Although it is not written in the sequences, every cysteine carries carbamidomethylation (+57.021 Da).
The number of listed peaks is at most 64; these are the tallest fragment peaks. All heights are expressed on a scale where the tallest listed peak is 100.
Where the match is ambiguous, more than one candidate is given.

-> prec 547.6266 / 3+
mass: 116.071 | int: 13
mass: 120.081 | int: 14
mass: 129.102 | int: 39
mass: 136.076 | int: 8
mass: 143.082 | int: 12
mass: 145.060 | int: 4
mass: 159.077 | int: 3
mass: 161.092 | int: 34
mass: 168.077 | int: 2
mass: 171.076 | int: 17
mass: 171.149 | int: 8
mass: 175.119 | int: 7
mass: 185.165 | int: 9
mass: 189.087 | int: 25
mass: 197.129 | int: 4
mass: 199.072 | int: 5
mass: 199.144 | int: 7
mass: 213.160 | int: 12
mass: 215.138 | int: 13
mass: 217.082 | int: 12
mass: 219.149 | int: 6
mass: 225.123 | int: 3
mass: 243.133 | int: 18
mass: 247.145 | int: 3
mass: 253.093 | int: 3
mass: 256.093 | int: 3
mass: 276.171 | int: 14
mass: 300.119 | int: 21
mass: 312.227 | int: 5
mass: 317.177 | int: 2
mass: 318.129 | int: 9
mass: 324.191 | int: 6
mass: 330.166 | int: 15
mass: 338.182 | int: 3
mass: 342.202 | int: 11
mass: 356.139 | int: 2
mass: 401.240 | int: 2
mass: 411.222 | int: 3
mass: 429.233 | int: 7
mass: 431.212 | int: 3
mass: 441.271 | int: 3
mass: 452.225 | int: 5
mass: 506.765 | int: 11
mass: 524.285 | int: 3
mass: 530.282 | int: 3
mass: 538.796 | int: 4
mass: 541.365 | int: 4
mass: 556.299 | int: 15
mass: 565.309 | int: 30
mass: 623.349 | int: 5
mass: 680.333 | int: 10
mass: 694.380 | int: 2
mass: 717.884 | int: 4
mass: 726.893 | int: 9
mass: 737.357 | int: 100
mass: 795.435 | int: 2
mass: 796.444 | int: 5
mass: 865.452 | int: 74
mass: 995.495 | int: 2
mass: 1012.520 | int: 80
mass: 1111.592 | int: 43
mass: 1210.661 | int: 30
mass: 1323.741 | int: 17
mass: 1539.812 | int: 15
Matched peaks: 120.081 -> F immonium, 136.076 -> Y immonium, 161.092 -> a2, 171.076 -> b2-18, 171.149 -> int VV-28, 175.119 -> y1, 185.165 -> int LV-28, 189.087 -> b2, 199.072 -> int SE-18, 199.144 -> int VV, 213.160 -> int LV, 215.138 -> int EL-28, 217.082 -> int SE, 219.149 -> int VF-28, 225.123 -> int EL-18, 243.133 -> int EL, 247.145 -> int VF, 276.171 -> int FK, 300.119 -> b3-18, 312.227 -> int LVV, 318.129 -> b3, 324.191 -> int ELV-18, 330.166 -> int SEL, 338.182 -> y2, 342.202 -> int ELV, 429.233 -> int SELV, 431.212 -> b4, 441.271 -> int ELVV, 452.225 -> y3, 506.765 -> y8(2+), 530.282 -> b5, 556.299 -> y9(2+), 565.309 -> y4, 680.333 -> y5, 717.884 -> y12-18(2+), 726.893 -> y12(2+), 737.357 -> y6, 865.452 -> y7, 995.495 -> y8-17, 1012.520 -> y8, 1111.592 -> y9, 1210.661 -> y10, 1323.741 -> y11, 1539.812 -> y13
Match: TSELVVFKGDLNYR
Estimated confidence: confident, 99%
Precursor mass error: +0.6 ppm
Intensity explained: 87%
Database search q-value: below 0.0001
Organism: Sordaria macrospora
Observed mass: 1639.858 Da

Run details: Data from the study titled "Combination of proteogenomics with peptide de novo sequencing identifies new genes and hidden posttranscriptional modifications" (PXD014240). The sample was prepared from Sordaria macrospora. Sample details: strain: R19027 (wild type); genotype: wild type; genome: PRJNA391581; material: mycelium; time: 7 days; medium: BMM liquid medium; method: trypsin digestion, pH 8. Digestion enzyme: trypsin.